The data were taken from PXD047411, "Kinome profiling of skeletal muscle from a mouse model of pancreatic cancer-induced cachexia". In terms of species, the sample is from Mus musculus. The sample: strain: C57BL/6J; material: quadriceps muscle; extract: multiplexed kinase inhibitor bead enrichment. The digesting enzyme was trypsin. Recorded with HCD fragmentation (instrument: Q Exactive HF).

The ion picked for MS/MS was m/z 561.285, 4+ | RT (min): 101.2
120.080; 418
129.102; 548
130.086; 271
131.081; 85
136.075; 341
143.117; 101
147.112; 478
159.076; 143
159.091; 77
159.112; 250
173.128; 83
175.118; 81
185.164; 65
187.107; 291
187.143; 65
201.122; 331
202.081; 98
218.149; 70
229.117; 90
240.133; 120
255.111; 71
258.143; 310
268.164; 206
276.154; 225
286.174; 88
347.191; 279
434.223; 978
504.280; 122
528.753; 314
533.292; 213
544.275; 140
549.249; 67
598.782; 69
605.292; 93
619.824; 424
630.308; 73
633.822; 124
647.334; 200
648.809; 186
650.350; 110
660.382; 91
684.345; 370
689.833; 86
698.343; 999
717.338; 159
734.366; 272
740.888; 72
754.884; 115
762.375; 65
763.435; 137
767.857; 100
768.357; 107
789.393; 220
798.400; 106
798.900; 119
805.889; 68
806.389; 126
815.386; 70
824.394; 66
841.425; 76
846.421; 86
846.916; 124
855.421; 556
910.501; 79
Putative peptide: VSVLDVPGPPGPIEISNVSAEK and a calcium ion in place of two protons (+37.947 Da), position not fixed by the fragments [highly likely]
From protein: Titin (Ttn, A2ASS6)
Protein positions: 22256-22277
Neutral mass: 2241.111 Da
Fragment matches: {"y4": 434.223, "y1-H2O": 129.102, "y1": 147.112, "y2-H2O": 258.143, "b2": 187.107, "y3": 347.191, "y7": 734.366, "y1-NH3": 130.086, "a2": 159.112, "y2": 276.154, "y5": 533.292, "b3-H2O": 268.164, "y6": 647.334, "y7-NH3": 717.338, "y16-H2O++": 806.389, "b3": 286.174, "y13++": 689.833, "y6-NH3": 630.308, "y16++": 815.386}